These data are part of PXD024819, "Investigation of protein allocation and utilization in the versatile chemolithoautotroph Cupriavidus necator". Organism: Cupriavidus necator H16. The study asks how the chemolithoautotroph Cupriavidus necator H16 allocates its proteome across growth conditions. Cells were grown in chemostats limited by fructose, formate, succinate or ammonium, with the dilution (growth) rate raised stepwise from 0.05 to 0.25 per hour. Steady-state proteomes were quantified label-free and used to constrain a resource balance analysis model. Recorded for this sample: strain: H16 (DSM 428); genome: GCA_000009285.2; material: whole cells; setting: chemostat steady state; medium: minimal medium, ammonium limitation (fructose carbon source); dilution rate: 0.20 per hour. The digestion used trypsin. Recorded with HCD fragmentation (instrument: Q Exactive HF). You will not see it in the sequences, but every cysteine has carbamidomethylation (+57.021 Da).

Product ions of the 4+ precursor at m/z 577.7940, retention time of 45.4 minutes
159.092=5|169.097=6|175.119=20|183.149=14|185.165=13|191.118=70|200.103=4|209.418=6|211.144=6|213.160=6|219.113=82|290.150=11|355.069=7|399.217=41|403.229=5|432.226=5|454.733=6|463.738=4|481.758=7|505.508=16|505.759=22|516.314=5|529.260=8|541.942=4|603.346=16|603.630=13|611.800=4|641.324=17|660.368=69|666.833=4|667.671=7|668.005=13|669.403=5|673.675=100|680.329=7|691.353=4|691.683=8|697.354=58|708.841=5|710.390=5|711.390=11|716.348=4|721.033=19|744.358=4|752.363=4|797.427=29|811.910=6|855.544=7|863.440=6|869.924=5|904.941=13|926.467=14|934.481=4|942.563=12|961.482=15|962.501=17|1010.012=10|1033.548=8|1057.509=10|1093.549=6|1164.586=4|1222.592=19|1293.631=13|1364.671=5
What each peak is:
175.12 → y1+ +R
403.23 → y3+ +VE
516.31 → y4+ +I
603.35 → y5+ +S
660.37 → y6+ +G
797.43 → y7+ +H
399.22 → y7++
926.47 → y8+ +E
463.74 → y8++
1057.51 → y9+ +M
529.26 → y9++
811.91 → y13++
904.94 → y15++ +AD
603.63 → y15+++
961.48 → y16++ +L
641.32 → y16+++
1010.01 → y17++ +P
673.68 → y17+++
505.51 → y17++++
697.35 → y18+++ +A
721.03 → y19+++ +A
219.11 → b2+ +FA
290.15 → b3+ +A
454.73 → y8-H2O++
1364.67 → b12-H2O+
191.12 → a2+
169.10 → AP internal
183.15 → PL-CO internal
185.17 → IV-CO internal
211.14 → PL internal
213.16 → IV internal
505.76 → y17++++ isotope
Call: FAAPLADRFYVMEHGSIVER
Match confidence: near certain
Precursor error: -0.1 ppm
Matched intensity: 77%
Bond coverage: 14 of 19
Neutral mass: 2307.147 Da